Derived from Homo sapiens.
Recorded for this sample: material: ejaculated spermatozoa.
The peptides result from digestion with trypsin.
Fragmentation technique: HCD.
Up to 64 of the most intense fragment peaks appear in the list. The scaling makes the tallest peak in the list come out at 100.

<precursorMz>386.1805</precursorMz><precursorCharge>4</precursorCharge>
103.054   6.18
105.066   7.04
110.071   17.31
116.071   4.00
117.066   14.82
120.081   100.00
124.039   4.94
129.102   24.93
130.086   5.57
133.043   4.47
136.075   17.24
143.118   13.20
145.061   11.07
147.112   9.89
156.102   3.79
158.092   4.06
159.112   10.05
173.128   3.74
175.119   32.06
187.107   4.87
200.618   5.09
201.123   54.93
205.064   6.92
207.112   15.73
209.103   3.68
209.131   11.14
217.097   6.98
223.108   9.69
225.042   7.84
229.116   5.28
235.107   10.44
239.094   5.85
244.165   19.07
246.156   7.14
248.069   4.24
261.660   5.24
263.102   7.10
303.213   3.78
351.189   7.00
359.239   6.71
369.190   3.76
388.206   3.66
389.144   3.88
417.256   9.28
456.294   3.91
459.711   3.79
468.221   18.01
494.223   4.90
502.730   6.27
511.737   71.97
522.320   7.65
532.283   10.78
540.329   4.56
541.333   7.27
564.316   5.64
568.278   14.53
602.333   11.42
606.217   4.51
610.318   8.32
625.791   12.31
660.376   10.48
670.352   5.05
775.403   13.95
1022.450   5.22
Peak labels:
- y1 +R, 175.119
- y2 +K, 303.213
- y3 +N, 417.256
- y3++, 209.131
- y4 +D, 532.283
- y5 +K, 660.376
- y6 +D, 775.403
- y6++, 388.206
- y7++ +C[Carbamidomethyl], 468.221
- y8++ +S, 511.737
- y9++ +I, 568.278
- y10++ +D, 625.791
- b2 +GS, 145.061
- y1-NH3, 158.092
- y3-NH3++, 200.618
- y7-NH3++, 459.711
- y8-H2O++, 502.730
- b4-H2O, 389.144
- a2, 117.066
- IS-CO internal, 173.128
- IS internal, 201.123
- SF-CO internal, 207.112
- SF-H2O internal, 217.097
- DI internal, 229.116
- SF internal, 235.107
- SC[Carbamidomethyl] internal, 248.069
- FD internal, 263.102
- F immonium, 120.081
- C(cam) immonium, 133.043
Rank 1: GSFDISC[Carbamidomethyl]DKDNKR [99%]
PTMs: carbamidomethylation on C7; Chemical formula: C62H100N20O24S; Theoretical neutral mass: 1540.6940 Da; Source protein: Cathelicidin antimicrobial peptide (CAMP, P49913); Order not fixed by the main ion series: G1-S2